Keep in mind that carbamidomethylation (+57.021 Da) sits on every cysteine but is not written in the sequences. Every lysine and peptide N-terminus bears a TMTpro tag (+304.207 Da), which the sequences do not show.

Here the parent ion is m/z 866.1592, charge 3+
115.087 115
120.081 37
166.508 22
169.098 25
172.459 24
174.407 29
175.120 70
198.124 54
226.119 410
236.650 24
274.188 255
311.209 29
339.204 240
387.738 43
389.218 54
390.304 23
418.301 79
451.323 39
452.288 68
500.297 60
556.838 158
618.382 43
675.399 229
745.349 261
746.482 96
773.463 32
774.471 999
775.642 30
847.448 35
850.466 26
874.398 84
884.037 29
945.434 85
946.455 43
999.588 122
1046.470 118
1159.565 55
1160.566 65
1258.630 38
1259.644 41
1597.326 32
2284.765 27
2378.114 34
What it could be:
1. IAEGVPQLLIVLTAEPSGDDVR (0.99)
Elemental formula: C109[13C]7H195N27[15N]2O37 | Precursor error: +4.4 ppm | Share of listed intensity explained: 80% | Backbone bonds with an ion: 14 of 21 | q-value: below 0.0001 | Neutral mass: 2595.456 Da
Annotation:
| m/z | ion |
|---|---|
| 175.120 | y1 |
| 274.188 | y2 |
| 389.218 | y3 |
| 745.349 | y7 |
| 874.398 | y8 |
| 945.434 | y9 |
| 1046.470 | y10 |
| 1159.565 | y11 |
| 1258.630 | y12 |
| 418.301 | b1 |
| 618.382 | b3 |
| 675.399 | b4 |
| 774.471 | b5 |
| 999.588 | b7 |
| 390.304 | a1 |
| 746.482 | a5 |
| 198.124 | internal-PQ-CO |
| 226.119 | internal-PQ |
| 339.204 | internal-PQL |
| 452.288 | internal-PQLL |
| 1160.566 | y11 isotope |
| 1259.644 | y12 isotope |

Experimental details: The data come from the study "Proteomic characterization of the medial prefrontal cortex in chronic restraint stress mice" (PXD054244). The specimen is from Mus musculus. The sample: material: medial prefrontal cortex. Protease: trypsin. Spectra from Orbitrap Fusion Lumos.